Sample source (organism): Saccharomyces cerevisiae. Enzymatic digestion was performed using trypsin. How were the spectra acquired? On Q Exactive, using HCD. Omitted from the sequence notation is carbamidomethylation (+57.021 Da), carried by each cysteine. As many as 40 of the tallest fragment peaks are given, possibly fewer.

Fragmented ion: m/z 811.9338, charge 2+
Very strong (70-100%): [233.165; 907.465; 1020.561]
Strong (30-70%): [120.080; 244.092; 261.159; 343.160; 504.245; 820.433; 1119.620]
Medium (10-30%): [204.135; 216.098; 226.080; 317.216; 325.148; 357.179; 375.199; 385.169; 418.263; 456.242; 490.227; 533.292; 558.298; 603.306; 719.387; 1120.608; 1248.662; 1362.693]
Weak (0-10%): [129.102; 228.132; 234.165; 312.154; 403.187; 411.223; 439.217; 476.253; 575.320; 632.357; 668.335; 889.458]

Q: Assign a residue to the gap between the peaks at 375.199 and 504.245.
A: That is a gap of 129.046, so it matches glutamate (E) (residue mass 129.043).

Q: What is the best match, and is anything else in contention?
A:
  FINEVLSTSVDTLGK (0.99)

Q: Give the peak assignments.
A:
- F immonium, 120.080
- y1-18, 129.102
- y2, 204.135
- int NE-28, 216.098
- int NE-18, 226.080
- int IN, 228.132
- a2, 233.165
- int NE, 244.092
- b2, 261.159
- y3, 317.216
- int NEV-18, 325.148
- int NEV, 343.160
- b3, 375.199
- y4, 418.263
- int INEV, 456.242
- b4, 504.245
- y5, 533.292
- b5, 603.306
- y6, 632.357
- y7, 719.387
- y8, 820.433
- y9-18, 889.458
- y9, 907.465
- y10, 1020.561
- y11, 1119.620
- y12, 1248.662
- y13, 1362.693

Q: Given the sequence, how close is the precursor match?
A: Calculation gives m/z 811.9354, hence an error of -2.0 ppm.

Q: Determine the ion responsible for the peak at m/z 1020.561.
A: It is y10 at m/z 1020.561: the last 10 residues (LSTSVDTLGK), charge 1+.

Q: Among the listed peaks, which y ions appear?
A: y2, y3, y4, y5, y6, y7, y8, y9, y10, y11, y12 and y13.

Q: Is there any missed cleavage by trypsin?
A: None present.